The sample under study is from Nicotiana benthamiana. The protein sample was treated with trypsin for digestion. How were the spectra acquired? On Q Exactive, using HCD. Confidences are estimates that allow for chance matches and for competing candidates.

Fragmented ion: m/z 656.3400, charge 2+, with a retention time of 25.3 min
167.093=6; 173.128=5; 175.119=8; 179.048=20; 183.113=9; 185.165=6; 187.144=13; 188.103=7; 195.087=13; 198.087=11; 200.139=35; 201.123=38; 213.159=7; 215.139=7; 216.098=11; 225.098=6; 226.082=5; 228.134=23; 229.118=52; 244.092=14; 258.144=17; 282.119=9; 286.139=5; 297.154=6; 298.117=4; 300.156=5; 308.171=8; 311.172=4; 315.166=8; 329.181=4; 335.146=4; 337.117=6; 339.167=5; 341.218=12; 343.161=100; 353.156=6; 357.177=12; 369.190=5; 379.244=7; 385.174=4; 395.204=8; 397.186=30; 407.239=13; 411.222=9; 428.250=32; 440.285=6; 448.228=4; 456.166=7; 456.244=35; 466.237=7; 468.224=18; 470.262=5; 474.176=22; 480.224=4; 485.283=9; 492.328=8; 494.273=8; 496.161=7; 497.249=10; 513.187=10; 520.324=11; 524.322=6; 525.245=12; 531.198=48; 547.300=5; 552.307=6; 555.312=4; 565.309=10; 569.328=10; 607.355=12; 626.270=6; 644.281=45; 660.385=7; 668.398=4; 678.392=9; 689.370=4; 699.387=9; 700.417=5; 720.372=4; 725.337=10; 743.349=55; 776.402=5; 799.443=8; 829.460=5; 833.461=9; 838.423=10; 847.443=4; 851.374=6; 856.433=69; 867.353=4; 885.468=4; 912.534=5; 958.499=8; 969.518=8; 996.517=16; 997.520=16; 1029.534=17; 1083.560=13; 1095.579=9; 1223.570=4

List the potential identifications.
1) VENIIVIGHSAC(+57.02) (95%)

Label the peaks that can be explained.
* 179.048 = y1
* 337.117 = y3
* 474.176 = y4
* 531.198 = y5
* 644.281 = y6
* 743.349 = y7
* 856.433 = y8
* 969.518 = y9
* 1083.560 = y10
* 229.118 = b2
* 343.161 = b3
* 456.244 = b4
* 569.328 = b5
* 668.398 = b6
* 456.166 = y4-H2O
* 513.187 = y5-H2O
* 626.270 = y6-H2O
* 725.337 = y7-H2O
* 838.423 = y8-H2O
* 552.307 = b5-NH3
* 201.123 = a2
* 315.166 = a3
* 428.250 = a4
* 167.093 = int. GH-CO
* 185.165 = int. IV-CO
* 195.087 = int. GH
* 200.139 = int. NI-CO
* 213.159 = int. IV
* 216.098 = int. EN-CO
* 225.098 = int. HS
* 226.082 = int. EN-H2O
* 228.134 = int. NI
* 244.092 = int. EN
* 282.119 = int. GHS
* 308.171 = int. IGH
* 339.167 = int. ENI-H2O
* 341.218 = int. NII
* 353.156 = int. GHSA
* 357.177 = int. ENI
* 395.204 = int. IGHS
* 407.239 = int. VIGH
* 440.285 = int. NIIV
* 470.262 = int. ENII

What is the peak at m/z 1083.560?
m/z 1083.560 corresponds to y10, i.e. the last 10 residues (NIIVIGHSAC), charge 1+.

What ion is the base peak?
It is b3 at m/z 343.161: the first 3 residues (VEN), charge 1+.

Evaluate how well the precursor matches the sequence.
The expected m/z is 656.3399, making the error +0.1 ppm.